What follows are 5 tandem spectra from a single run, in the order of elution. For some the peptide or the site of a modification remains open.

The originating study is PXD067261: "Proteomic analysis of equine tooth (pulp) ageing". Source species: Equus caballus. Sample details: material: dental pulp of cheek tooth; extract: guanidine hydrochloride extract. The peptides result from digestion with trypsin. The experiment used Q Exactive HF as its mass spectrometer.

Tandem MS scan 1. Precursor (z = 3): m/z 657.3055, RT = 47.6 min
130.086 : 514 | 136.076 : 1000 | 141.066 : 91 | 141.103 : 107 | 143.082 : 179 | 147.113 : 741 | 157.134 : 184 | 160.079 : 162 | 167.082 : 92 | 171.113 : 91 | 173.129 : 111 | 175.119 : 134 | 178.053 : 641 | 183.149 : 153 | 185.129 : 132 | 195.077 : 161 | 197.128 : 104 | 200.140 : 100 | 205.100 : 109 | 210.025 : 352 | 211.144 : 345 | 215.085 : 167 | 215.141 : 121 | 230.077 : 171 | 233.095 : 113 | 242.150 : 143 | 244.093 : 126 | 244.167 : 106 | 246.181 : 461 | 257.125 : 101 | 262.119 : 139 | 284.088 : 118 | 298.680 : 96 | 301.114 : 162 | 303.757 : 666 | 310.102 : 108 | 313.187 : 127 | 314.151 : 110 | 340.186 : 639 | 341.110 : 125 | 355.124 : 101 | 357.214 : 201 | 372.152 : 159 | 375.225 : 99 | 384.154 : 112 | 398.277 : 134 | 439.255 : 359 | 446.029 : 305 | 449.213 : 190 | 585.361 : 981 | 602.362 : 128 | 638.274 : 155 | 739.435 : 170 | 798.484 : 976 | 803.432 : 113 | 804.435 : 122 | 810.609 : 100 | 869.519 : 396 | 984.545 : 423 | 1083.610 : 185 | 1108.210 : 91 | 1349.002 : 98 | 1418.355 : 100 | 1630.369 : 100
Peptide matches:
1. AANDAGYFNNEM(ox)APIEVK (very likely)
Assignments:
m/z 130.086: y1-NH3
m/z 136.076: imm(Y)
m/z 143.082: b2
m/z 147.113: y1
m/z 244.093: internal DAG
m/z 246.181: y2
m/z 257.125: b3
m/z 301.114: internal AND
m/z 340.186: internal PIE
m/z 355.124: b4-NH3
m/z 357.214: y3-H2O
m/z 372.152: b4
m/z 375.225: y3
m/z 439.255: internal PIEV
m/z 585.361: y5
m/z 739.435: y7-CH4SO
m/z 803.432: y7

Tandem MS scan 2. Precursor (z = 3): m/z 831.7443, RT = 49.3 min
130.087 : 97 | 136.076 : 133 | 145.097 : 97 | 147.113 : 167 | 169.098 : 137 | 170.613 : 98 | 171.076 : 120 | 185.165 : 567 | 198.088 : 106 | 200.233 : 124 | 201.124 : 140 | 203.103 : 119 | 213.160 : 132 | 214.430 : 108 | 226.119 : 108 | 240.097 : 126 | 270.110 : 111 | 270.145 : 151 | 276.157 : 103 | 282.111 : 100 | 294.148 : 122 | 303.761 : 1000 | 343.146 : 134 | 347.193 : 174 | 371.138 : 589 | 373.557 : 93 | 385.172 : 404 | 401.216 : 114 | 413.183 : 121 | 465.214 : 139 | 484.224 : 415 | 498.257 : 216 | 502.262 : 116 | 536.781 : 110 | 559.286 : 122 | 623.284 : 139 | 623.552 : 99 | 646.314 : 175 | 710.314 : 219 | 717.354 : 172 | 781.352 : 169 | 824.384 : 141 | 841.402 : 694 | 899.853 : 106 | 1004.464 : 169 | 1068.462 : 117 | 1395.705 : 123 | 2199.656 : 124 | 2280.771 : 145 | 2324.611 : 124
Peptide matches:
1. VIPATDLSQQISTAGTEASGTGNM(ox)K (very likely)
Assignments:
m/z 130.087: y1-NH3
m/z 147.113: y1
m/z 185.165: a2
m/z 213.160: b2
m/z 294.148: y2
m/z 401.216: y4-CH4SO
m/z 465.214: y4
m/z 502.262: y5-CH4SO
m/z 559.286: y6-CH4SO
m/z 623.284: y6
m/z 646.314: y7-CH4SO
m/z 710.314: y7
m/z 717.354: y8-CH4SO
m/z 781.352: y8
m/z 1004.464: y11-CH4SO
m/z 1068.462: y11

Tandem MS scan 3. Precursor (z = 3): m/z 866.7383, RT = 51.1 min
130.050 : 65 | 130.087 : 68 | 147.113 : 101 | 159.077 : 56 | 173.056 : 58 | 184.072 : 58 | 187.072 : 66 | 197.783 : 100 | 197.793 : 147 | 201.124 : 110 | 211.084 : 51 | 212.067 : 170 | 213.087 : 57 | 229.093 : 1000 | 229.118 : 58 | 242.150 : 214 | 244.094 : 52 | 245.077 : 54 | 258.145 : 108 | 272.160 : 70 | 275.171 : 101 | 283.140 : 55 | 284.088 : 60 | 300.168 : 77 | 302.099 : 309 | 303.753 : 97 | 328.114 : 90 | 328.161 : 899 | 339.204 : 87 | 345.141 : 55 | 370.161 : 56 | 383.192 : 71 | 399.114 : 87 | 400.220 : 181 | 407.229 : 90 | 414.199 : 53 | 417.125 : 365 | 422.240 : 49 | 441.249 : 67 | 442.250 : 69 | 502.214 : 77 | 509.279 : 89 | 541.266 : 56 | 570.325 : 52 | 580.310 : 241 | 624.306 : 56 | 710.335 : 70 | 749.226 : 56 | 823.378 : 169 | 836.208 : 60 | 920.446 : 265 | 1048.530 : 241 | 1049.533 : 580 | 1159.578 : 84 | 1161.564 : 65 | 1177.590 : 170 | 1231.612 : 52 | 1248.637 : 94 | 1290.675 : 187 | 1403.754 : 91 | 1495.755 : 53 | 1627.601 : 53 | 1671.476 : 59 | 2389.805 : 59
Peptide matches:
1. DGEDLTQDTEFVATRPAGDGTFQK (very likely)
Assignments:
m/z 130.087: y1-NH3
m/z 147.113: y1
m/z 173.056: b2
m/z 244.094: internal AGD
m/z 258.145: y2-NH3
m/z 272.160: internal VAT
m/z 275.171: y2
m/z 284.088: b3-H2O
m/z 302.099: b3
m/z 345.141: internal TQD
m/z 399.114: b4-H2O
m/z 417.125: b4
m/z 422.240: y3
m/z 580.310: y5
m/z 920.446: y9
m/z 1159.578: y11-H2O
m/z 1177.590: y11
m/z 1231.612: y12-NH3
m/z 1248.637: y12
Likely interfering peptide: NNVILQPLQSDTPYK (2+, m/z 865.46): b2 229.093, b3 328.161, y3 407.229, b4 441.249, y6 710.335, y9 1048.530

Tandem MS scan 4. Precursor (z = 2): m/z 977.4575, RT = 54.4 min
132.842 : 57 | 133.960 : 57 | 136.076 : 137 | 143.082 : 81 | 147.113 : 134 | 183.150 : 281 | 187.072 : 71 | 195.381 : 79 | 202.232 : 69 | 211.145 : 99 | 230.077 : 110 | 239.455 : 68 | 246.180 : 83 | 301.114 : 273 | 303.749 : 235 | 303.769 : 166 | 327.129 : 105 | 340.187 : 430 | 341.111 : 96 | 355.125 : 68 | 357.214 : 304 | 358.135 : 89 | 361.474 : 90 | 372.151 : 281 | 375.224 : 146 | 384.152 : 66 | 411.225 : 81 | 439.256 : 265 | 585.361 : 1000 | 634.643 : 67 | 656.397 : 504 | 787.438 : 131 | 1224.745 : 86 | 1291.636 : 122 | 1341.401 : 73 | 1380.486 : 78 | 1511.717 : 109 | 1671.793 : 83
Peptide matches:
1. AANDAGYFNNEMAPIEVK (near certain)
Assignments:
m/z 136.076: imm(Y)
m/z 143.082: b2
m/z 147.113: y1
m/z 183.150: internal PI-CO
m/z 187.072: internal DA
m/z 211.145: internal PI
m/z 230.077: internal ND
m/z 246.180: y2
m/z 301.114: internal AND
m/z 340.187: internal PIE
m/z 355.125: b4-NH3
m/z 357.214: y3-H2O
m/z 358.135: internal NNE
m/z 372.151: b4
m/z 375.224: y3
m/z 411.225: internal APIE
m/z 439.256: internal PIEV
m/z 585.361: y5
m/z 656.397: y6
m/z 787.438: y7
m/z 1291.636: y11
m/z 1511.717: y13

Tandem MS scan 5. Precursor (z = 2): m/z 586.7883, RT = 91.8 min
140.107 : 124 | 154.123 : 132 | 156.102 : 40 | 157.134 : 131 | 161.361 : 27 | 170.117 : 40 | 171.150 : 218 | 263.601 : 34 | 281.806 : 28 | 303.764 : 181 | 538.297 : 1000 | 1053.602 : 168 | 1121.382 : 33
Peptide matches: not identified